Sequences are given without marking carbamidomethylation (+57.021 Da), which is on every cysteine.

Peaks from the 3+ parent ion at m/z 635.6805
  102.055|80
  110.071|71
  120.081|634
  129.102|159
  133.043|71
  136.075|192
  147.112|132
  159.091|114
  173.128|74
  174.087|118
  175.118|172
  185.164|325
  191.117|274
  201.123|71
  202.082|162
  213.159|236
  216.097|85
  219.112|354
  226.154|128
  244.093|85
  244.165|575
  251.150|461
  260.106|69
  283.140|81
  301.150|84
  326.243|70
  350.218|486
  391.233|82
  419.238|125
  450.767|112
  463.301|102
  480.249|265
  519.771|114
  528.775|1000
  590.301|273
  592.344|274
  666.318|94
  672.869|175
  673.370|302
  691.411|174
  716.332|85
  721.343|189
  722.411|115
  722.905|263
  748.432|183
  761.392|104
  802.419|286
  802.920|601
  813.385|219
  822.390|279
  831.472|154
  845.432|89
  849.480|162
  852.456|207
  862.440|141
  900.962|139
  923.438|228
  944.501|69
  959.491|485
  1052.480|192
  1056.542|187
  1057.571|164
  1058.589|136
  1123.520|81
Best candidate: LHVIEVGTPPTGNQAFPK
Confidence in the match: very high
Other candidates: nothing close
Mods: none | Calculated mass: 1904.0156 Da | Precursor mass error: +2.1 ppm | Intensity explained: 56% | Bonds covered: 13 of 17 | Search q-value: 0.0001
Peak labels: 102.055 is immonium E; 110.071 is immonium H; 120.081 is immonium F; 129.102 is y1-18; 147.112 is y1; 185.164 is internal-VI-28; 191.117 is internal-AF-28; 213.159 is internal-VI; 219.112 is internal-AF; 226.154 is y2-18; 244.165 is y2; 251.150 is b2; 350.218 is b3; 391.233 is y3; 463.301 is b4; 480.249 is y9^2+; 519.771 is y10-18^2+; 528.775 is y10^2+; 592.344 is b5; 691.411 is b6; 748.432 is b7; 761.392 is y7; 831.472 is b8-18; 849.480 is b8; 862.440 is y8; 959.491 is y9; 1056.542 is y10

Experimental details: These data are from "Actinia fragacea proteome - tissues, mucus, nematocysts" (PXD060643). Organism: Actinia fragacea. Sample conditions: material: nematocysts; extract: SDT buffer protein extract, trypsin digest. Digestion protease: trypsin. The data come from Q Exactive HF.